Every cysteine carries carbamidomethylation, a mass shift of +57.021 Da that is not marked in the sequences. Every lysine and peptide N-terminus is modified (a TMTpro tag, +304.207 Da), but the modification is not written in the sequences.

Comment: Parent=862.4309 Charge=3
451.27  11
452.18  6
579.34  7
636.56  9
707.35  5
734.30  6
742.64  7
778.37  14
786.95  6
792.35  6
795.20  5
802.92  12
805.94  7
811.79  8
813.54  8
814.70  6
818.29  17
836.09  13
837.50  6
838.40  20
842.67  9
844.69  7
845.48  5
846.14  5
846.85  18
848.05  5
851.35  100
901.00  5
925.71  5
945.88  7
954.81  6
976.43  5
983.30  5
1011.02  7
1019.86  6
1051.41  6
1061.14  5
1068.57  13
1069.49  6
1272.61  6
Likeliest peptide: IMSS[Phospho]IGEGIDFSQEQQK
Est. probability: 55%
Lower-ranked matches: IMS[Phospho]SIGEGIDFSQEQQK [40%]
Peak identities for the first candidate: 451.27 y_1, 579.34 y_2, 707.35 y_3, 1051.41 y_6, 742.64 y_10(2+), 1272.61 b_9, 811.79 b_12(2+), 636.56 b_3 or b_9(2+), 818.29 b_5-H3PO4 or y_4-H2O

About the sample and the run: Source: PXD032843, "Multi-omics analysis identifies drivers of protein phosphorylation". Species: Mus musculus. Sample conditions: strain: Collaborative Cross strains (mixed in multiplex); material: kidney; treatment: fasted 6 hours; extract: Fe-NTA phosphopeptide enrichment; multiplexed samples: male and female mice of 58 Collaborative Cross strains plus pooled reference. Digestion protease: trypsin. Ions fragmented via CID. Fragment masses are of low resolution, good to about 0.5 m/z.